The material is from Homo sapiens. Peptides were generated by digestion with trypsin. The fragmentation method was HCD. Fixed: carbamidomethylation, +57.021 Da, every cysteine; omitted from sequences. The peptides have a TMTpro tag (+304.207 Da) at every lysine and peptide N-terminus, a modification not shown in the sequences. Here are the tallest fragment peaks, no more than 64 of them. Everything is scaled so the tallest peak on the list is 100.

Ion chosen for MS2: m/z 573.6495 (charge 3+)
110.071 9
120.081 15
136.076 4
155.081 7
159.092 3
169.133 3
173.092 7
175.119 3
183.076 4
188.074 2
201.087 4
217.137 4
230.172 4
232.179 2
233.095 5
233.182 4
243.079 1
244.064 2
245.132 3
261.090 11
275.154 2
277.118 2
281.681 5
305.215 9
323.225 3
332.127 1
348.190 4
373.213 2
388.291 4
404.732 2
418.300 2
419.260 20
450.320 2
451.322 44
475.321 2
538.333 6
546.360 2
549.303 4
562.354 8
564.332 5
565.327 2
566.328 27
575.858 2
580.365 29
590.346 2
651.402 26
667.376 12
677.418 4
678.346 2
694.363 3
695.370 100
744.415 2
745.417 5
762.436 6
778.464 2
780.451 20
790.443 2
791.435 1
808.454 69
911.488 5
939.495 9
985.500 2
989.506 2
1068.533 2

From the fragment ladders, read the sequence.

The 3+ precursor at m/z 573.6495 corresponds to a neutral mass of 1717.927 Da.

For the y series, read from the C-terminus and start from water plus a proton (19.018):
y1 451.322: +432.304 = K(+304.21)
y2 580.365: +129.043 = E
y3 651.402: +71.037 = A
y4 780.451: +129.049 = E
y5 911.488: +131.037 = M
Taking the last y ion from MH+ leaves 807.45 = a gap (residues unknown)

b fragments, read from the N-terminus, starting with one proton (1.007):
b1 419.260: +418.253 = N with the terminal +304.21
b2 566.328: +147.068 = F
b3 695.370: +129.042 = E
b4 808.454: +113.084 = L/I
b5 939.495: +131.041 = M
b6 1068.533: +129.038 = E
Whole peptide (MH+, less water) minus the last b ion: 632.39 = a gap (residues unknown)

NFELMEAEK, calculated mass 1717.921 Da, is the peptide that was matched. The mass differences alone cannot distinguish L from I.

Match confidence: confident, 99%
Identified fragments: 120.081 Imm-F; 173.092 EA-CO internal; 183.076 EA-H2O internal; 201.087 EA internal; 217.137 LM-CO internal; 233.095 ME-CO internal; 243.079 ME-H2O internal; 245.132 LM internal; 261.090 ME internal; 277.118 FE internal; 281.681 y2-H2O²⁺; 305.215 intact tag; 332.127 MEA internal; 419.260 b1; 451.322 y1; 538.333 a2; 549.303 b2-NH3; 562.354 y2-H2O; 566.328 b2; 580.365 y2; 651.402 y3; 667.376 a3; 678.346 b3-NH3; 695.370 b3; 762.436 y4-H2O; 780.451 y4; 790.443 b4-H2O; 791.435 b4-NH3; 808.454 b4; 911.488 y5; 939.495 b5; 1068.533 b6